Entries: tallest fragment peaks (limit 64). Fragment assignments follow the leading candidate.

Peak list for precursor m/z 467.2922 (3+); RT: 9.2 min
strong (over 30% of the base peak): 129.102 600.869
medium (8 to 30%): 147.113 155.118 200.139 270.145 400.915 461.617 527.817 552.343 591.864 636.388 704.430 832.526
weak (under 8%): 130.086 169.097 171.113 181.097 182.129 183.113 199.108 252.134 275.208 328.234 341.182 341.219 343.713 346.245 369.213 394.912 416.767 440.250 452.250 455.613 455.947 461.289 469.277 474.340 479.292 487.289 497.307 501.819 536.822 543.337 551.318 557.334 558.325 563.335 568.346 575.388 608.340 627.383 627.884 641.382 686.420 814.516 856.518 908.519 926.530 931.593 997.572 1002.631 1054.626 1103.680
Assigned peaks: [(129.102, "y1-H2O"), (130.086, "y1-NH3"), (147.113, "y1"), (169.097, "int(AP)"), (171.113, "int(AV)"), (181.097, "int(PT-H2O)"), (182.129, "b2-H2O"), (183.113, "b2-NH3"), (199.108, "int(PT)"), (200.139, "b2"), (252.134, "int(APT-H2O)"), (270.145, "int(APT)"), (275.208, "y2"), (328.234, "y3-H2O"), (341.182, "int(APTA)"), (343.713, "y6-H2O^2+"), (346.245, "y3"), (369.213, "int(PTAV)"), (400.915, "y11^3+"), (416.767, "y7^2+"), (452.250, "b5-NH3"), (461.289, "prec-H2O^3+"), (461.617, "prec-NH3^3+"), (469.277, "b5"), (474.340, "y4"), (487.289, "int(KETK)"), (497.307, "int(PTAVK)"), (501.819, "y9^2+"), (527.817, "b10^2+"), (543.337, "y10-H2O^2+"), (551.318, "b6-NH3"), (552.343, "y10^2+"), (563.335, "b11^2+"), (568.346, "b6"), (575.388, "y5"), (591.864, "y11-H2O^2+"), (600.869, "y11^2+"), (627.383, "b12^2+"), (627.884, "b12^2+ 13C"), (636.388, "y12^2+"), (686.420, "y6-H2O"), (704.430, "y6"), (814.516, "y7-H2O"), (832.526, "y7"), (908.519, "b9-H2O"), (926.530, "b9"), (931.593, "y8"), (1002.631, "y9"), (1054.626, "b10"), (1103.680, "y10")]
Potential peptides:
1) KAPTAVKETKAKK (99%)
Modified residues: none; Theoretical neutral mass: 1398.8558 Da; Residues whose order the peaks leave open: none

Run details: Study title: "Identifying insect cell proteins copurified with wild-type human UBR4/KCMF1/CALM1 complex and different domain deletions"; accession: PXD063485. Taxon: Trichoplusia ni. Experimental condition: strain: High Five cells; material: purified recombinant human UBR4/KCMF1/CALM1 complex with copurified insect proteins; extract: HisTrap affinity and size-exclusion purification. Enzyme: Asp-N. Setup: Orbitrap Exploris 480, HCD.